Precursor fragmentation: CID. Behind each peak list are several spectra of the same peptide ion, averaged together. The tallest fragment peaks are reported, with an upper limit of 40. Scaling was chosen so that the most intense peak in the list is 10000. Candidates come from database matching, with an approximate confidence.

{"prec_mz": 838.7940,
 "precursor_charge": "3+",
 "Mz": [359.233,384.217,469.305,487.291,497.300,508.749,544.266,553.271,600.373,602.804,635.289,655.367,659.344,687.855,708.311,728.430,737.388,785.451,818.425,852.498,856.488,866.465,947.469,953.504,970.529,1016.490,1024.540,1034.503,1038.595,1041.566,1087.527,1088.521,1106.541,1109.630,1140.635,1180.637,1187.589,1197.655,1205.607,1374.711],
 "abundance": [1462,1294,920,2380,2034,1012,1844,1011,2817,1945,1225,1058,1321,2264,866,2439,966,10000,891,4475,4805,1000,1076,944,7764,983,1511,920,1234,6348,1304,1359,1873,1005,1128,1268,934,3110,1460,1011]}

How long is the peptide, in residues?
Residues: 25.

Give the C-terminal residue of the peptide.
Arginine (R).

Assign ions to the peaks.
{"y3": 359.233, "y4": 487.291, "y5": 600.373, "y6": 728.430, "y7": 785.451, "y8": 856.488, "y9": 970.529, "y10": 1041.566, "y11": 1140.635, "y12": 1197.655, "b4": 384.217, "b5": 497.300, "b7": 655.367, "b8": 818.425, "b9": 947.469, "b10": 1034.503, "b14": 1374.711, "y9-NH3": 953.504, "y10-NH3": 1024.540, "y12-NH3": 1180.637, "b10-H2O": 1016.490, "b11-H2O": 1087.527, "b11-NH3": 1088.521, "b12-NH3": 1187.589, "a5": 469.305}

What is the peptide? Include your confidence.
1. IVGNIGTYESAVLGVANAGQLQALR (99%)

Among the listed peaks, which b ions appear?
b4, b5, b7, b8, b9, b10 and b14.

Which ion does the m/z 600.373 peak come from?
Assignment for m/z 600.373: y5, i.e. the last 5 residues (LQALR), charge 1+.